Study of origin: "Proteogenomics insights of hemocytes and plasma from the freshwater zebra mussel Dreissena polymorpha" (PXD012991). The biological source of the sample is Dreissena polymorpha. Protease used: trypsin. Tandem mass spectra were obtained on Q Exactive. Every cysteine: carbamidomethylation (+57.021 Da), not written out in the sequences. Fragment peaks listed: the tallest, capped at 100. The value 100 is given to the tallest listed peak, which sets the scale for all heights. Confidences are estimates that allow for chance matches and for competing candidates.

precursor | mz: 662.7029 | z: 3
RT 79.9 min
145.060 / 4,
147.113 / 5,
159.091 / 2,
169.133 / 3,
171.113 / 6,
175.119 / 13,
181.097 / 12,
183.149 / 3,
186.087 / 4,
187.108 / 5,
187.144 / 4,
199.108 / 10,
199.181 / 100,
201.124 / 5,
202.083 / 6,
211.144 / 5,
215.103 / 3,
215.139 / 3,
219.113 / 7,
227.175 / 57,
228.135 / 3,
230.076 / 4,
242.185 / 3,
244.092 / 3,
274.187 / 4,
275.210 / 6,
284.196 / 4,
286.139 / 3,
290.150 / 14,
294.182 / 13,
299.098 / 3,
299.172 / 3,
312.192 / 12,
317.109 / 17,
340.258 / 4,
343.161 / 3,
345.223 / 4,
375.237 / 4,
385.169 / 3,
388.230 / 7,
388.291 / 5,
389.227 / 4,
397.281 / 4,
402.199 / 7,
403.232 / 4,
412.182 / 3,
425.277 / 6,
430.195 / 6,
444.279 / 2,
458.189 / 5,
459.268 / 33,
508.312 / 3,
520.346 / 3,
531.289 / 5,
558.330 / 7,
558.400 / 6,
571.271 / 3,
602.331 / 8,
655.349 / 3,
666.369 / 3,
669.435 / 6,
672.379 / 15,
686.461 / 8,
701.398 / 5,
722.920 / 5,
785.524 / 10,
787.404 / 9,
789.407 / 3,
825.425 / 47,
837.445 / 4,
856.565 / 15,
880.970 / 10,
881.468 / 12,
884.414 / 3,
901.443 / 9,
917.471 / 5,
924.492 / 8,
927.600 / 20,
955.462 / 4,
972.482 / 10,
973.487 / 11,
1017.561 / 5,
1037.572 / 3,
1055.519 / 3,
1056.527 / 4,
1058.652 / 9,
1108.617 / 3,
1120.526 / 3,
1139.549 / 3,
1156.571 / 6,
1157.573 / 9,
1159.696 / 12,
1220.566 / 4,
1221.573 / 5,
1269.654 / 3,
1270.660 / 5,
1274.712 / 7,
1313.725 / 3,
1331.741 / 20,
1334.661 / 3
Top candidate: LLSGGNLGDTMAAVQGLLKK - fairly high, 90%
Modifications: none
Elemental formula: C86H152N24O27S
Theoretical neutral mass: 1985.0979 Da
Bond coverage: 14 of 19
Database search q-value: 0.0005
Protein match: Spectrin alpha chain (DPMN_155816, A0A9D4J873)
Location: 508-527
Organism: Dreissena polymorpha
Precursor neutral mass: 1985.087 Da
Residues the ladder does not order: S3-N6, G16-L17
Fragment matches:
ion	m/z
y1	147.113
a2	199.181
internal SGG	202.083
b2	227.175
y2	275.210
internal GLL	284.196
internal LGD	286.139
internal AVQ	299.172
y3	388.291
y5	558.400
y13++	666.369
y6-NH3	669.435
y6	686.461
y14++	722.920
y7	785.524
y8	856.565
y9	927.600
y10	1058.652
y11	1159.696
y12	1274.712
y13-H2O	1313.725
y13	1331.741